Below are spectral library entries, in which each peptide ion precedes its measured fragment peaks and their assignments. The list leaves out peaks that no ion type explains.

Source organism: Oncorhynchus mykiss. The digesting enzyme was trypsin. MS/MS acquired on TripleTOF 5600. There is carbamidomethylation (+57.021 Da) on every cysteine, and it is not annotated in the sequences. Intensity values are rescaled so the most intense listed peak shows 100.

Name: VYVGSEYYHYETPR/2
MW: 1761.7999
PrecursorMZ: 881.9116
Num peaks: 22
235.143 75 a2+
263.135 34 b2+
272.173 25 y2+
293.116 16 internal-EY
301.133 42 internal-YH
419.233 16 b4+
430.176 16 internal-HYE
437.168 17 internal-GSEY
620.276 16 y9-H2O++
629.276 28 y9++
665.330 67 y5+
750.838 42 y12++
802.400 67 y6+
965.459 42 y7+
1111.501 16 y8-NH3+
1128.513 75 y8+
1257.561 58 y9+
1261.574 16 b10+
1344.579 25 y10+
1401.608 100 y11+
1483.625 16 y12-NH3+
1762.819 58 prec+
Conf.: 99%

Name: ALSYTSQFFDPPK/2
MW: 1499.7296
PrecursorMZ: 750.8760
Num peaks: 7
254.148 4 b3-H2O+
341.219 100 y3+
417.210 6 b4-H2O+
456.246 6 y4+
1066.518 24 y9+
1229.583 10 y10+
1316.617 23 y11+
Conf.: 99%

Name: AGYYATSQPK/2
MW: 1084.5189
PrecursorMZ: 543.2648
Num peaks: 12
244.170 21 y2+
292.133 27 b3+
355.200 10 y3-NH3+
384.159 14 internal-GYY
455.196 10 b4+
526.237 10 b5+
560.307 56 y5+
613.343 10 y6-H2O+
631.349 100 y6+
794.396 80 y7+
957.465 7 y8+
1014.496 7 y9+
Conf.: 99%

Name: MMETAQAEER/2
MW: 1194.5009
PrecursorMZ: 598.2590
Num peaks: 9
263.088 22 b2+
614.288 19 y5-H2O+
632.299 11 y5+
703.337 44 y6+
804.385 71 y7+
915.417 11 y8-H2O+
916.406 22 y8-NH3+
933.422 100 y8+
1064.463 33 y9+
Conf.: 99%

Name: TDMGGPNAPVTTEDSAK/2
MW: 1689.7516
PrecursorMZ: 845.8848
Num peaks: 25
212.104 7 internal-PN
218.148 2 y2+
246.090 1 internal-MGG
269.124 2 internal-GPN
283.138 5 internal-PNA
305.182 4 y3+
340.162 2 internal-GPNA
348.125 3 b3+
420.210 6 y4+
447.169 2 internal-TTED
462.172 3 b5+
549.245 4 y5+
650.299 9 y6+
656.230 4 b7-NH3+
744.291 6 b8+
751.334 21 y7+
837.370 2 prec-NH3++
850.419 5 y8+
929.443 4 y9-H2O+
947.466 100 y9+
1018.503 25 y10+
1132.564 6 y11+
1229.592 22 y12+
1286.624 7 y13+
1343.655 6 y14+
Conf.: 99%

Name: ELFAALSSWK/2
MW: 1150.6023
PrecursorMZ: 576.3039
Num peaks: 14
201.123 5 internal-LS
215.138 51 a2+
243.131 19 b2+
290.152 14 internal-FAA
333.190 15 y2+
372.186 35 b3-H2O+
420.221 13 y3+
443.230 27 b4-H2O+
507.256 40 y4+
514.270 8 b5-H2O+
620.341 44 y5+
691.378 88 y6+
762.412 55 y7+
909.484 100 y8+
Conf.: 90%